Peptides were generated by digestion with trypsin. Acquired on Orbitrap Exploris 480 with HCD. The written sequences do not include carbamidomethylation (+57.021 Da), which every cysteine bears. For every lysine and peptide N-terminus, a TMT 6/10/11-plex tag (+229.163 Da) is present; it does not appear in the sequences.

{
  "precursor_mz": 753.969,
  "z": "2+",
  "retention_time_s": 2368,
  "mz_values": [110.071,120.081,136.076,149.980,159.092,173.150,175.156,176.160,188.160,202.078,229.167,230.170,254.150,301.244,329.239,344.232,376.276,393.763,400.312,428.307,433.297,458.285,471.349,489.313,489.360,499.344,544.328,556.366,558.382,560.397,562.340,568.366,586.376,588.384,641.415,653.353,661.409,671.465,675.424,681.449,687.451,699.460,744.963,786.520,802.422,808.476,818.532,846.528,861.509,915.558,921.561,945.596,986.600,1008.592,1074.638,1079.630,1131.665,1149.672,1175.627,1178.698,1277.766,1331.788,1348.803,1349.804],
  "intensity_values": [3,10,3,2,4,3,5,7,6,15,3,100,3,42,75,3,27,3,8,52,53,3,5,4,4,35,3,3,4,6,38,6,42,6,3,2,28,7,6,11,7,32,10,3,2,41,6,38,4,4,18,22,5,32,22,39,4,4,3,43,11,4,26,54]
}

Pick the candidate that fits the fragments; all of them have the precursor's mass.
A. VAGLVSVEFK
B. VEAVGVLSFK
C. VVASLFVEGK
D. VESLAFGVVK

Option C: VVASLFVEGK. Matched ions (b and y): 4 for A, 5 for B, 18 for C and 5 for D.

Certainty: secure
Annotation:
ion	m/z
Imm-F	120.081
whole tag	230.170
a1	301.244
b1	329.239
y1	376.276
a2	400.312
b2	428.307
y2	433.297
a3	471.349
b3	499.344
y3-H2O	544.328
a4	558.382
y3	562.340
b4-H2O	568.366
b4	586.376
y4	661.409
a5	671.465
b5-H2O	681.449
b5	699.460
precursor-H2O 2+	744.963
y5	808.476
a6	818.532
b6	846.528
y6	921.561
b7	945.596
y7	1008.592
b8	1074.638
y8	1079.630
b9	1131.665
y9	1178.698